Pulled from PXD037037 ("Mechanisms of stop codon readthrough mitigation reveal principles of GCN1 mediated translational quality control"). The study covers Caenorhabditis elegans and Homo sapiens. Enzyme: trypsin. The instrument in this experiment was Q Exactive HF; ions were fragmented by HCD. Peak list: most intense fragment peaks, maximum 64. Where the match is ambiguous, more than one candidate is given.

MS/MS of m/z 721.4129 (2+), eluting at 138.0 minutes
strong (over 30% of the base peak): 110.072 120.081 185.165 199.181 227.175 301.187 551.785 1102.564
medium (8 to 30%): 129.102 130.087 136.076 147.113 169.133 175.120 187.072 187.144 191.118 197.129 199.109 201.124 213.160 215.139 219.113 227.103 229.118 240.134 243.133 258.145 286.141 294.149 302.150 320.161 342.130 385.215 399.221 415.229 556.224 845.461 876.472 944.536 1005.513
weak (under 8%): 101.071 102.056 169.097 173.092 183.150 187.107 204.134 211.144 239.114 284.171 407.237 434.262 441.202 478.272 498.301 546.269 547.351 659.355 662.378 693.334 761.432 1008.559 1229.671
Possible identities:
1) LVEGVVSVIMNPGK - 99%
Elemental formula: C64H112N16O19S
Theoretical neutral mass: 1440.8010 Da
Precursor mass error: +7.1 ppm
Share of listed intensity explained: 27%
Bonds covered: 10 of 13
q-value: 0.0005
From protein: Exportin-7 (xpo-7, Q18476)
Position in protein: 310-323
Organism: Caenorhabditis elegans
Residues whose order the peaks leave open: L1-V2, E3-G4, S7-V8
Peak annotations: 185.165 = a2 | 301.187 = y3 | 213.160 = b2 | 129.102 = y1-H2O | 147.113 = y1 | 944.536 = y9 | 286.141 = internal VEG | 845.461 = y8 | 415.229 = y4 | 130.087 = y1-NH3 | 399.221 = b4 | 659.355 = y6 | 546.269 = y5 | 102.056 = imm(E) | 498.301 = b5 | 187.107 = y2-NH3 | 1229.671 = y12 | 204.134 = y2